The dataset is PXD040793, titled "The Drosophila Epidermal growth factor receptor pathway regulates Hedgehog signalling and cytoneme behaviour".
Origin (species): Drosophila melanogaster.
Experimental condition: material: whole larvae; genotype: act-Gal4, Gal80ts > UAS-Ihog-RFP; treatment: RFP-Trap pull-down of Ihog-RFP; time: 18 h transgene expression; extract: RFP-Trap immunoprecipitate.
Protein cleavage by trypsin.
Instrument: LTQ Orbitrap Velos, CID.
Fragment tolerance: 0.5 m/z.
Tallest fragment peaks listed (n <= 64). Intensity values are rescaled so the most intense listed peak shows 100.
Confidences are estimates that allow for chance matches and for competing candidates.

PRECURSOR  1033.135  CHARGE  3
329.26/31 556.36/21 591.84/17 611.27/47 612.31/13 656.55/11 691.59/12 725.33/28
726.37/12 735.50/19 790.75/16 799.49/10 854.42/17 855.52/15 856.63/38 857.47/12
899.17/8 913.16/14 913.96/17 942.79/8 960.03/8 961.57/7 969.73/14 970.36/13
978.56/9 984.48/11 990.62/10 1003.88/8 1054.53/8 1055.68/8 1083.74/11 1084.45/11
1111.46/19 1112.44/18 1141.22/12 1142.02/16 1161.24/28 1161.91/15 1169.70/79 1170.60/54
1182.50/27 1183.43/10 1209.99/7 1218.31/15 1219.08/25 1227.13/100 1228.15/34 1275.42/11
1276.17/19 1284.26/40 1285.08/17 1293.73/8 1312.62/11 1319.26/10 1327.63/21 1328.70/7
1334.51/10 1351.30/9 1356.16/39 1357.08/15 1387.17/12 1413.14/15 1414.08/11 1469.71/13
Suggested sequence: AGGSNGSNN(+0.98)GNNNNLNQSAEAGSIENPGKPGR
Conf.: possible, 60%
Lower-ranked matches: AGGSNGSNNGNNNN(+0.98)LNQSAEAGSIENPGKPGR - unlikely, 10%; AGGSNGSNNGNNN(+0.98)NLNQSAEAGSIENPGKPGR - unlikely, 5%; AGGSNGSNNGNNNNLN(+0.98)QSAEAGSIENPGKPGR - unlikely, 5%
The fragments leave the site open.
Protein: Interference hedgehog (ihog, Q9VM64)
Assignments, assuming the first:
- 329.26: y3
- 556.36: y11++
- 591.84: y12++
- 611.27: y6
- 612.31: y6 isotope
- 725.33: y7
- 726.37: y7 isotope
- 735.50: y15++
- 799.49: y16++
- 854.42: y8
- 856.63: y17++ or y25+++
- 913.16: y18++
- 942.79: y28+++
- 970.36: y19++
- 990.62: y30+++
- 1054.53: y10
- 1084.45: y21++
- 1111.46: y11
- 1141.22: y22++
- 1169.70: y23++
- 1182.50: y12
- 1183.43: y12 isotope
- 1227.13: y24++
- 1284.26: y25++
- 1293.73: y13-H2O
- 1327.63: y26++
- 1356.16: y27++
- 1413.14: y28++
- 1469.71: y15